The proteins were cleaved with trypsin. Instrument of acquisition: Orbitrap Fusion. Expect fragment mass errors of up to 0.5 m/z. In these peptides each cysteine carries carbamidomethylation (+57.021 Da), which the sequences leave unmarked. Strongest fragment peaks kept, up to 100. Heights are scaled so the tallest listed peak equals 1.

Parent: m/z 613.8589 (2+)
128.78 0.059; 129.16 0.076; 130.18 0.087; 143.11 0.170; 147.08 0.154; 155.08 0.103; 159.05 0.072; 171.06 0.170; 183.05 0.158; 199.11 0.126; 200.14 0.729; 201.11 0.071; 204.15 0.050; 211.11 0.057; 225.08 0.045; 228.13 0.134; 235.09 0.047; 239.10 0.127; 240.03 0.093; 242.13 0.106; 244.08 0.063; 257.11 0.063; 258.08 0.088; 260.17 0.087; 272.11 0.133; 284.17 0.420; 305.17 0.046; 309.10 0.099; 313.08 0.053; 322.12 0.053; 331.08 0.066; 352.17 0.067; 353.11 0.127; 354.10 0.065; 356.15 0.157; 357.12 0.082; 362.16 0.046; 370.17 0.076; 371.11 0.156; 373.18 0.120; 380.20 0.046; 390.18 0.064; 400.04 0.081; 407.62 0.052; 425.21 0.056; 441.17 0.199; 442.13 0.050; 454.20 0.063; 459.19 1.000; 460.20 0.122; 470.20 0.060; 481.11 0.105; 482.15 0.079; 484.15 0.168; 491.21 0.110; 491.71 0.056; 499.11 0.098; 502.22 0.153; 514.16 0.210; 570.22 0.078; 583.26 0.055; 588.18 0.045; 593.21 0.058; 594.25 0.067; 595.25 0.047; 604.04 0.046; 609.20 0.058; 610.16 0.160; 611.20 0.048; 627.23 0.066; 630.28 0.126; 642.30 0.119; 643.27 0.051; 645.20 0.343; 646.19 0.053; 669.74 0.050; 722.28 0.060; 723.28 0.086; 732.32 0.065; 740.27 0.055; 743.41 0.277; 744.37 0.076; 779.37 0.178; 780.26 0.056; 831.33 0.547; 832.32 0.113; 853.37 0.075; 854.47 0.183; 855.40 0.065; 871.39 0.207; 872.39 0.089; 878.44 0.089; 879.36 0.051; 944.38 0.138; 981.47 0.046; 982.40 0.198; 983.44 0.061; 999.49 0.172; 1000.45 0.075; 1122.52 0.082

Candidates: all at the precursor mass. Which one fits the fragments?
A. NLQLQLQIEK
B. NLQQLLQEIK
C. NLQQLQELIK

Which one? C, NLQQLQELIK. Matches (b and y ions) = 7 for A, 9 for B and 12 for C.

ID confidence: near certain
What each peak is: y1 = 147.08, y2 = 260.17, y3 = 373.18, y4 = 502.22, y5 = 630.28, y6 = 743.41, y7 = 871.39, y8 = 999.49, b2 = 228.13, b3 = 356.15, b4 = 484.15, y2-H2O = 242.13, y7-H2O = 853.37, y8-H2O = 981.47, b2-NH3 = 211.11, a2 = 200.14, b7 or y7-NH3 = 854.47, y6 M+1 = 744.37, y7 M+1 = 872.39, y8 M+1 = 1000.45